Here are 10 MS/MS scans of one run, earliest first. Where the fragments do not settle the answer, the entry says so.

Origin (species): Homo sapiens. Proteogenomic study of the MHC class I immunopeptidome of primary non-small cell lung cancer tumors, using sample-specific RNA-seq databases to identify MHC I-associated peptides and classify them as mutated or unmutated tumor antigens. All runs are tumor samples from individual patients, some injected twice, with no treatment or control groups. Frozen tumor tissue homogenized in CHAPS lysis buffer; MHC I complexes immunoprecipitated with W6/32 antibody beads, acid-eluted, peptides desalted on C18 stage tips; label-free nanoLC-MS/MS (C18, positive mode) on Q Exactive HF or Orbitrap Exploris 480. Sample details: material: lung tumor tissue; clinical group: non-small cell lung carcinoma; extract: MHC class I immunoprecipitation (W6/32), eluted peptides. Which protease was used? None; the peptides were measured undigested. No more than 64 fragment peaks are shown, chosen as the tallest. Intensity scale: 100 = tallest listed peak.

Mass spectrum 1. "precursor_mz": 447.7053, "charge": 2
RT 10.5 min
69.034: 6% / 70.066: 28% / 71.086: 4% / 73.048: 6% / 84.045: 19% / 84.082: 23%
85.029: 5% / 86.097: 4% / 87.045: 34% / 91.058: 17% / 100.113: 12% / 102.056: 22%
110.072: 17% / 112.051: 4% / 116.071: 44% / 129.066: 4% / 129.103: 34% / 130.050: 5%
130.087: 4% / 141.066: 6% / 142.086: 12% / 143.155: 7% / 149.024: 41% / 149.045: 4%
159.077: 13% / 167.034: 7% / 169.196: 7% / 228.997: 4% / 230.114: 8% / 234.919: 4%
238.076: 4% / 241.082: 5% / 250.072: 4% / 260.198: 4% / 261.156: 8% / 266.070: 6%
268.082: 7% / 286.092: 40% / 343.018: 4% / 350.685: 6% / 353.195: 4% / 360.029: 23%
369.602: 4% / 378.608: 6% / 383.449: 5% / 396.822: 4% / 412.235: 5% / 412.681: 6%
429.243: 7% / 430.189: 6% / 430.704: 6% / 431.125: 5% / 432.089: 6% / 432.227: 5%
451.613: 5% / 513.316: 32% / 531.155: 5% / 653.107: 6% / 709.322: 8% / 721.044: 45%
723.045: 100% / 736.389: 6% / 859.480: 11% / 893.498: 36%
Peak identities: -
Proposed sequence: unassigned

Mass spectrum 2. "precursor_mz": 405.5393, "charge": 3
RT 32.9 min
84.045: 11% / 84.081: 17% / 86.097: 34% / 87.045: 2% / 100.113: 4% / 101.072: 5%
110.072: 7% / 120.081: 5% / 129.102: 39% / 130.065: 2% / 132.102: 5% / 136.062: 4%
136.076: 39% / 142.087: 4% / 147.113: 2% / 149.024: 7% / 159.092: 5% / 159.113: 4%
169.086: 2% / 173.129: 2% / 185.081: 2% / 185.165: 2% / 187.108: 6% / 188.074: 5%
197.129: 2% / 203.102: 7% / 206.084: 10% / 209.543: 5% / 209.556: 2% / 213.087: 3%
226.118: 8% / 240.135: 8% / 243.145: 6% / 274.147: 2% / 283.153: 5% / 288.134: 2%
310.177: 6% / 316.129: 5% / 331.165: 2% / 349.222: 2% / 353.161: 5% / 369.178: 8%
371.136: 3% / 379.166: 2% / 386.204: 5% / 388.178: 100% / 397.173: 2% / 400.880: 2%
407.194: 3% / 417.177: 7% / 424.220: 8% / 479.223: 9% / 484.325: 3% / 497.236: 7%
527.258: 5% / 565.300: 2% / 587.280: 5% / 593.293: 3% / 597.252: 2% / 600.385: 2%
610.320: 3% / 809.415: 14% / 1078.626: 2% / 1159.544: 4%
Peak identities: -
Proposed sequence: no peptide assigned

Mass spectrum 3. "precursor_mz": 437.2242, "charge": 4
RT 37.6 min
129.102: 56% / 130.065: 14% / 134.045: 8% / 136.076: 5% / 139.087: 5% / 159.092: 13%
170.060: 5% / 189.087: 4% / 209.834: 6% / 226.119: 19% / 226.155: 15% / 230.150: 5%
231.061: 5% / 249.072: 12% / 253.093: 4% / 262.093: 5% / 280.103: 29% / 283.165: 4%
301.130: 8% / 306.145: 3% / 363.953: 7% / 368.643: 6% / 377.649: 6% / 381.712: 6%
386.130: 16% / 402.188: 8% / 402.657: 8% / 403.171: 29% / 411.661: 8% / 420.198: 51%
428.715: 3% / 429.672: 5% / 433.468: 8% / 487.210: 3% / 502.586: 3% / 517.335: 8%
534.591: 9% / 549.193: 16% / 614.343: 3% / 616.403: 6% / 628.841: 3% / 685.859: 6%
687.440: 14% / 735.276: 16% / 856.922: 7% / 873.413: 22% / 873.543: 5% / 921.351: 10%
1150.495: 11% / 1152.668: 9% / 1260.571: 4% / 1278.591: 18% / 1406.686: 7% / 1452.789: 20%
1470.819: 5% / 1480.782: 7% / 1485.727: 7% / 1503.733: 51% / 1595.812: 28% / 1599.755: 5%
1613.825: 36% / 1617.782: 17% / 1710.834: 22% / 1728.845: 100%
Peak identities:
m/z 134.045: y1
m/z 136.076: imm Y
m/z 159.092: imm W
m/z 226.119: b2-NH3
m/z 231.061: y2-H2O
m/z 249.072: y2
m/z 386.130: y3
m/z 487.210: internal WYH
m/z 549.193: y4
m/z 735.276: y5
m/z 921.351: y6
m/z 1150.495: y8
m/z 1260.571: y9-H2O
m/z 1278.591: y9
m/z 1406.686: y10
m/z 1480.782: b11-NH3
m/z 1485.727: y11-H2O
m/z 1503.733: y11
m/z 1595.812: b12-NH3
m/z 1617.782: y12
Proposed sequence: KNPKKTKWWYHDD
Reliability: very strong, 99%
Lower-ranked matches: none found

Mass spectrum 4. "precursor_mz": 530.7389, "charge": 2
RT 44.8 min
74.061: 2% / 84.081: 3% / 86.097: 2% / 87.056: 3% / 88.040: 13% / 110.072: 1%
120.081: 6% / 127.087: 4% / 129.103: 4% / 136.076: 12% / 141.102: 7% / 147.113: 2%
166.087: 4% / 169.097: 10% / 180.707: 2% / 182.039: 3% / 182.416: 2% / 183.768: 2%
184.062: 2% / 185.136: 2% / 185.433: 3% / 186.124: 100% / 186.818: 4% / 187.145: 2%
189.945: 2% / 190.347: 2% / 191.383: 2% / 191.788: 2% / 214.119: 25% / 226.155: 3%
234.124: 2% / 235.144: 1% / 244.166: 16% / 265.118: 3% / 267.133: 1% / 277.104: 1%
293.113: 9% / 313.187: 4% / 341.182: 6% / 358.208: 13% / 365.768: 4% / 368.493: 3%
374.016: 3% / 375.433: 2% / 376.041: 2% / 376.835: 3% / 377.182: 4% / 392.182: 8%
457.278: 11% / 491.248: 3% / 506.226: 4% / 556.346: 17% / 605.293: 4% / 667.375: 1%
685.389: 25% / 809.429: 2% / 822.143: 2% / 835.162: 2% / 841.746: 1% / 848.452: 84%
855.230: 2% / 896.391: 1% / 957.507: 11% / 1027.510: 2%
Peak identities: -
Proposed sequence: unidentified
Several fragments fit a peptide of similar m/z: NVYEVVNPK [z=2] - y1 147.113, b2 214.119, y2 244.166, y3 358.208, b3 377.182, y4 457.278, b4 506.226, y5 556.346, b5 605.293, y6 685.389, y7 848.452

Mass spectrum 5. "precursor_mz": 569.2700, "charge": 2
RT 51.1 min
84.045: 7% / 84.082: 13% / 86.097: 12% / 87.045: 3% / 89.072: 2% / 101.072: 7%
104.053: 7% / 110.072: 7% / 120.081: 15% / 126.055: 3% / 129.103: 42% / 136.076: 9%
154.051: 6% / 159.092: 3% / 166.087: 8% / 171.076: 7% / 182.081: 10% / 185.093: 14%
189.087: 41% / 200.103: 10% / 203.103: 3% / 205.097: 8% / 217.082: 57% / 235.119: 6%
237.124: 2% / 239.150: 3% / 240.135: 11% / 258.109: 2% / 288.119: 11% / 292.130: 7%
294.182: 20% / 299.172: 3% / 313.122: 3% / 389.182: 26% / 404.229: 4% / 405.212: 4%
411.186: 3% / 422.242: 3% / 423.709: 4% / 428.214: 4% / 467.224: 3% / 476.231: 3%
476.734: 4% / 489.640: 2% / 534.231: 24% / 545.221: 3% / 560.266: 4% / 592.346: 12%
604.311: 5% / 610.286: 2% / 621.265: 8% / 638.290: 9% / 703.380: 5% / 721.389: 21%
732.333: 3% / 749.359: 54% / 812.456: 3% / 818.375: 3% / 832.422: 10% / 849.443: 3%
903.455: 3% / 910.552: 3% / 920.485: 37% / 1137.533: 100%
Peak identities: -
Proposed sequence: unidentified
Several fragments fit a peptide of similar m/z: SEAQEGLQKF [z=2] - y1 166.087, b2 217.082, b3 288.119, y2 294.182, y3 422.242, b5 545.221, y5 592.346, y6 721.389, y7 849.443, y8 920.485

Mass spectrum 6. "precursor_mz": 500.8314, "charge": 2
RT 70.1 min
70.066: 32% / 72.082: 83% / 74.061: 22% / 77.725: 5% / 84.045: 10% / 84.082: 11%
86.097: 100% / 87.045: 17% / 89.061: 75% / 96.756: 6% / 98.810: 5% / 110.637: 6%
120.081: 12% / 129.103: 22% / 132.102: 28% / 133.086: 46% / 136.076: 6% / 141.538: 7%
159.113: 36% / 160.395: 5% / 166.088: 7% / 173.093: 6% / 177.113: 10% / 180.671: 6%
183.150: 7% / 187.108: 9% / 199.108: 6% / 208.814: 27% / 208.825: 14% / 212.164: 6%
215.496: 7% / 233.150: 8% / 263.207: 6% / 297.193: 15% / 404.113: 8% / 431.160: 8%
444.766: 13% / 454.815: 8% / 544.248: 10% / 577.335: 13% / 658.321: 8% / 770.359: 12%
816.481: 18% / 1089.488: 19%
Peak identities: -
Proposed sequence: no confident match

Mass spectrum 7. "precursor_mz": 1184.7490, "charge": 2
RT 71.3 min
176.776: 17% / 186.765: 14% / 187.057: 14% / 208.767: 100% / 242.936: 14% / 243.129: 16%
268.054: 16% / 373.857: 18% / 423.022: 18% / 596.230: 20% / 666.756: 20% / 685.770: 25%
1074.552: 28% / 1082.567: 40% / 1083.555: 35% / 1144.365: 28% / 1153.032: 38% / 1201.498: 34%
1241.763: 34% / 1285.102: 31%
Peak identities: -
Proposed sequence: unassigned

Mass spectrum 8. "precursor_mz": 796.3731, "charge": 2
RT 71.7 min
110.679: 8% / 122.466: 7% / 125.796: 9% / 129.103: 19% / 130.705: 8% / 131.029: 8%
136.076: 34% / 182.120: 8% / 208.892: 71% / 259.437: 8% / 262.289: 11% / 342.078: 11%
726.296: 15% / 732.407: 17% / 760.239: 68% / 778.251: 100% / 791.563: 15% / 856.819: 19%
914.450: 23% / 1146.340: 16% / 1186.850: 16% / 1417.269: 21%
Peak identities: -
Proposed sequence: unidentified

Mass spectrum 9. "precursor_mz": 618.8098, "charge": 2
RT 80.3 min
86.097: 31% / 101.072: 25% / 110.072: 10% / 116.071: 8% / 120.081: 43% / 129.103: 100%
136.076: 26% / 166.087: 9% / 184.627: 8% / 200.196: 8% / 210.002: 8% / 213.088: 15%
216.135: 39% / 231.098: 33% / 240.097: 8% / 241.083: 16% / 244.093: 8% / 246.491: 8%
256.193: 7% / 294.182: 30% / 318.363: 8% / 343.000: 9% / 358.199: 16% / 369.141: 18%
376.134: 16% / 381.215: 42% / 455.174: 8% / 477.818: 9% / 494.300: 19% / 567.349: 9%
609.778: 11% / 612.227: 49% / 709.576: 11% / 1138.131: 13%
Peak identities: -
Proposed sequence: unknown

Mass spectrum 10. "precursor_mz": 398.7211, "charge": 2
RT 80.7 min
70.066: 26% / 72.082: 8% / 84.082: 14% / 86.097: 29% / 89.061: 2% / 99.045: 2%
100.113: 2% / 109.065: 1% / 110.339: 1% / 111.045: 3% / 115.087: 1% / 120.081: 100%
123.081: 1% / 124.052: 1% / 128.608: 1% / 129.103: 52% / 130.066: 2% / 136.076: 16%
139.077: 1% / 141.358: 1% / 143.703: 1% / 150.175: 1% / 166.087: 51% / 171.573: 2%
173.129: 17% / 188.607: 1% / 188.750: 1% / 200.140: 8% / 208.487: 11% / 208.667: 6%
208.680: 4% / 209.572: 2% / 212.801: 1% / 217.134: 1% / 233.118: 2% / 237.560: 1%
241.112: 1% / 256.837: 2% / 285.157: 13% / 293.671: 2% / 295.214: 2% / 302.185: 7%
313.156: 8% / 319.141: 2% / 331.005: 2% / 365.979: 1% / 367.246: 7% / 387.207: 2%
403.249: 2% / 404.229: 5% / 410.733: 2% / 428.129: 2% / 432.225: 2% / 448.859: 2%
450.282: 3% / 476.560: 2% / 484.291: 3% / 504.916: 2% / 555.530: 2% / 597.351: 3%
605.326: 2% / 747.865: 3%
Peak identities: -
Proposed sequence: no peptide assigned